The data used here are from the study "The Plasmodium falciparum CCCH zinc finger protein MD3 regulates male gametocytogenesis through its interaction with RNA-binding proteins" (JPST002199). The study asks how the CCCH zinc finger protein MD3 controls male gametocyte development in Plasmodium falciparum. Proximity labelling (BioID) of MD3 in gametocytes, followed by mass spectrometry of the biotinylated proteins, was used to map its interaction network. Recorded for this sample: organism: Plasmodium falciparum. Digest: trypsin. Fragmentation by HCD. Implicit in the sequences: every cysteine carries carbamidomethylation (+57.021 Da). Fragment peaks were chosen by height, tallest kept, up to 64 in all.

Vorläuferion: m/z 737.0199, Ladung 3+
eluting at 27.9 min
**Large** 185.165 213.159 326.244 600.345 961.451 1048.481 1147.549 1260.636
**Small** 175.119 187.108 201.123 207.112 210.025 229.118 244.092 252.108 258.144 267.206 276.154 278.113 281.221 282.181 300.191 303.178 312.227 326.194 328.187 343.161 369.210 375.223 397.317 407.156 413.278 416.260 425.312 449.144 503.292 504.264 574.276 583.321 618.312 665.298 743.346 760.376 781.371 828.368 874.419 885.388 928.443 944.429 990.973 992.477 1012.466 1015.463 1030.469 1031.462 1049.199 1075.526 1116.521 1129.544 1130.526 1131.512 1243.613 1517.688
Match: VEVLNHNGETTSFYNEVEK (prob. 90%)
Formula: C96H145N25O35 | Calculated mass: 2208.0335 Da | Matched intensity: 13% | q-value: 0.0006 | Observed mass: 2208.038 Da
Annotation: 201.123 is a2, 229.118 is b2, 258.144 is y2-H2O, 276.154 is y2, 300.191 is a3, 328.187 is b3, 375.223 is y3, 504.264 is y4, 618.312 is y5, 665.298 is y11-NH3 2+, 781.371 is y6, 928.443 is y7, 990.973 is y17 2+, 992.477 is b9, 1015.463 is y8, 1075.526 is b10-H2O, 1116.521 is y9, 1517.688 is y13
Probably co-isolated: LVIVSSNCPSIQR [z=2] - 175.119 is y1, 213.159 is b2, 303.178 is y2, 326.244 is b3, 416.260 is y3, 425.312 is b4, 503.292 is y4, 600.345 is y5, 760.376 is y6, 874.419 is y7, 961.451 is y8, 1048.481 is y9, 1147.549 is y10, 1260.636 is y11